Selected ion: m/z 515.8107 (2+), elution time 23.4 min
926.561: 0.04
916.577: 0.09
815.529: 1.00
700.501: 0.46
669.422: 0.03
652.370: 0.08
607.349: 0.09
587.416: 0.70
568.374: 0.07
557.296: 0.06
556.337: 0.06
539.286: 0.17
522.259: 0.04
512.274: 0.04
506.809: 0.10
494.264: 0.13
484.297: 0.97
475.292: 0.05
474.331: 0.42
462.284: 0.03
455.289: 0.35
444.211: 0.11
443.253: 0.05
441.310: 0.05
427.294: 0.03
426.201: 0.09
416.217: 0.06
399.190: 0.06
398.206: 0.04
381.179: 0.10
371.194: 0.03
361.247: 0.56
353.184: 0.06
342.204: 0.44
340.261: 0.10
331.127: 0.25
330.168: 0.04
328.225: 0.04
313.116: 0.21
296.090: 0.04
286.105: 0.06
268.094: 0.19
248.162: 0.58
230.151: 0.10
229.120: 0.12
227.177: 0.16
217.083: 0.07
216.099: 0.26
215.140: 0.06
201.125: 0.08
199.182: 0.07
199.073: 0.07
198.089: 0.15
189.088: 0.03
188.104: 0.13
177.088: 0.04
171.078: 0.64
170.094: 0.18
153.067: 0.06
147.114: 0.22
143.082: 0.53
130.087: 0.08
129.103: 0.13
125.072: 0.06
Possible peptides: {"[Carbamidomethyl]-GTDILIITK": "toss-up"}
Precursor neutral mass: 1029.607 Da
Assignments:
| m/z | ion |
|---|---|
| 129.10 | y1-H2O |
| 130.09 | y1-NH3 |
| 147.11 | y1 |
| 188.10 | a2 |
| 189.09 | internal TD-CO |
| 198.09 | b2-H2O |
| 199.07 | internal TD-H2O |
| 199.18 | internal IL-CO |
| 201.13 | internal DI-CO |
| 215.14 | internal IT |
| 216.10 | b2 |
| 217.08 | internal TD |
| 227.18 | internal IL |
| 229.12 | internal DI |
| 230.15 | y2-H2O |
| 248.16 | y2 |
| 313.12 | b3-H2O |
| 328.23 | internal IIT |
| 330.17 | internal TDI |
| 331.13 | b3 |
| 340.26 | internal ILI |
| 342.20 | internal DIL |
| 361.25 | y3 |
| 416.22 | a4 |
| 426.20 | b4-H2O |
| 441.31 | internal LIIT |
| 443.25 | internal TDIL |
| 444.21 | b4 |
| 455.29 | internal DILI |
| 474.33 | y4 |
| 506.81 | parent-H2O(2+) |
| 539.29 | b5-H2O |
| 557.30 | b5 |
| 587.42 | y5 |
| 652.37 | b6-H2O |
| 700.50 | y6 |
| 815.53 | y7 |
| 916.58 | y8 |

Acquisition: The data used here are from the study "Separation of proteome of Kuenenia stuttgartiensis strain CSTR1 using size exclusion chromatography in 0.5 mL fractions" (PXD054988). The origin of the sample is Candidatus Kuenenia stuttgartensis. The sample: run type: fraction series; strain: CSTR1; material: cell extract; extract: size exclusion fraction F17 (0.5 mL); fraction: F17. Proteolysis: trypsin. Setup: Orbitrap Fusion, HCD.